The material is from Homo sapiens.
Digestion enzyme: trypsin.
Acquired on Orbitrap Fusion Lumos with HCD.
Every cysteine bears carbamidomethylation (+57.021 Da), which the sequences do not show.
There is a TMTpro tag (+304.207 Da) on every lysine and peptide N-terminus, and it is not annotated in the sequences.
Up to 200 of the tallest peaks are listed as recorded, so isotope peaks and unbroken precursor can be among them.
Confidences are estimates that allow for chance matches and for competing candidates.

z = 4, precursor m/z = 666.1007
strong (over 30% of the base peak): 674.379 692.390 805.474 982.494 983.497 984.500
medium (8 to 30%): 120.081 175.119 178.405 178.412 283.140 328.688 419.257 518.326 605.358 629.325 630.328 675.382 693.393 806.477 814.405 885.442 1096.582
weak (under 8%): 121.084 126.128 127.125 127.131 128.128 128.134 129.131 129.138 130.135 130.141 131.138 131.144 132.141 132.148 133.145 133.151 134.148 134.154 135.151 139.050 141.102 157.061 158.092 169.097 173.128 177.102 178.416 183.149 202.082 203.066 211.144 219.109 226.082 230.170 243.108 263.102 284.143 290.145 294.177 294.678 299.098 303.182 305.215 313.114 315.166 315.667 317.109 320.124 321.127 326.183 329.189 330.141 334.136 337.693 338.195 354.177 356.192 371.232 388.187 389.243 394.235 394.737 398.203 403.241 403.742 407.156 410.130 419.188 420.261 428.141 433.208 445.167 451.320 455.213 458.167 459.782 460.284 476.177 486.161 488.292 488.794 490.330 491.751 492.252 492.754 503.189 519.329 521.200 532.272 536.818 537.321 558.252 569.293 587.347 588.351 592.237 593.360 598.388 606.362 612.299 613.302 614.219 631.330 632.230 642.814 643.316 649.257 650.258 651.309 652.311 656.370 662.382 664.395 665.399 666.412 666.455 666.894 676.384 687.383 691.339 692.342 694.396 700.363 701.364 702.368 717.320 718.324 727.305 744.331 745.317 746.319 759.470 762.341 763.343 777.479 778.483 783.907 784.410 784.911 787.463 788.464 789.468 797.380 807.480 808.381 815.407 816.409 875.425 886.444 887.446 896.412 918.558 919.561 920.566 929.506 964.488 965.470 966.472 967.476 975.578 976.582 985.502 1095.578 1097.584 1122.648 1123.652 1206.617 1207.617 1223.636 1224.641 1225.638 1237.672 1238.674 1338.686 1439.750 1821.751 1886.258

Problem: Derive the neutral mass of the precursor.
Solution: Mass (neutral) 2660.374 Da, computed as (m/z − 1.00728) × 4.

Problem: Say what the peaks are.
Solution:
120.081,immonium F
121.084,immonium F isotope
126.128,reporter
127.125,reporter
127.131,reporter
128.128,reporter
128.134,reporter
129.131,reporter
129.138,reporter
130.135,reporter
130.141,reporter
131.138,reporter
131.144,reporter
132.141,reporter
132.148,reporter
133.145,reporter
133.151,reporter
134.148,reporter
134.154,reporter
135.151,reporter
141.102,internal-PA-CO
158.092,y(1)-NH3+
169.097,internal-PA
175.119,y(1)+
183.149,internal-LP-CO
202.082,internal-SN
203.066,internal-DS
211.144,internal-LP
243.108,internal-NQ
263.102,internal-FD
283.140,internal-PAN
284.143,internal-PAN isotope
290.145,y(2)+
299.098,internal-DSN-H2O
305.215,cleaved tag
315.166,y(5)++
315.667,y(5)++ isotope
317.109,internal-DSN
320.124,internal-GFD
321.127,internal-GFD isotope
330.141,internal-SNQ
354.177,internal-PANA
356.192,internal-NQL
407.156,internal-GFDS
419.188,y(3)+
419.257,b(1)+
420.261,b(1)+ isotope
433.208,internal-LGFD
445.167,internal-DSNQ
455.213,internal-PIED
490.330,a(2)+
491.751,y(9)++
492.252,y(9)++ isotope
492.754,y(9)++ 2nd isotope
518.326,b(2)+
519.329,b(2)+ isotope
532.272,y(4)+
587.347,b(3)-H2O+
588.351,b(3)-H2O+ isotope
605.358,b(3)+
606.362,b(3)+ isotope
612.299,y(5)-NH3+
613.302,y(5)-NH3+ isotope
629.325,y(5)+
630.328,y(5)+ isotope
631.330,y(5)+ 2nd isotope
664.395,a(4)+
665.399,a(4)+ isotope
674.379,b(4)-H2O+
675.382,b(4)-H2O+ isotope
676.384,b(4)-H2O+ 2nd isotope
692.390,b(4)+
693.393,b(4)+ isotope
694.396,b(4)+ 2nd isotope
700.363,y(6)+
701.364,y(6)+ isotope
702.368,y(6)+ 2nd isotope
777.479,a(5)+
778.483,a(5)+ isotope
787.463,b(5)-H2O+
788.464,b(5)-H2O+ isotope
789.468,b(5)-H2O+ 2nd isotope
797.380,y(7)-NH3+
805.474,b(5)+
806.477,b(5)+ isotope
807.480,b(5)+ 2nd isotope
814.405,y(7)+
815.407,y(7)+ isotope
816.409,y(7)+ 2nd isotope
885.442,y(8)+
886.444,y(8)+ isotope
887.446,y(8)+ 2nd isotope
918.558,b(6)+
919.561,b(6)+ isotope
920.566,b(6)+ 2nd isotope
964.488,y(9)-H2O+
965.470,y(9)-NH3+
966.472,y(9)-NH3+ isotope
967.476,y(9)-NH3+ 2nd isotope
975.578,b(7)+
976.582,b(7)+ isotope
982.494,y(9)+
983.497,y(9)+ isotope
984.500,y(9)+ 2nd isotope
985.502,y(9)+ 3rd isotope
1095.578,y(10)+
1096.582,y(10)+ isotope
1097.584,y(10)+ 2nd isotope
1122.648,b(8)+
1123.652,b(8)+ isotope
1206.617,y(11)-NH3+
1207.617,y(11)-NH3+ isotope
1223.636,y(11)+
1224.641,y(11)+ isotope
1225.638,y(11)+ 2nd isotope
1237.672,b(9)+
1238.674,b(9)+ isotope

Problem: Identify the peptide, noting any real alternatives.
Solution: NVSSILGFDSNQLPANAPIEDR
Confidence: very high, 99%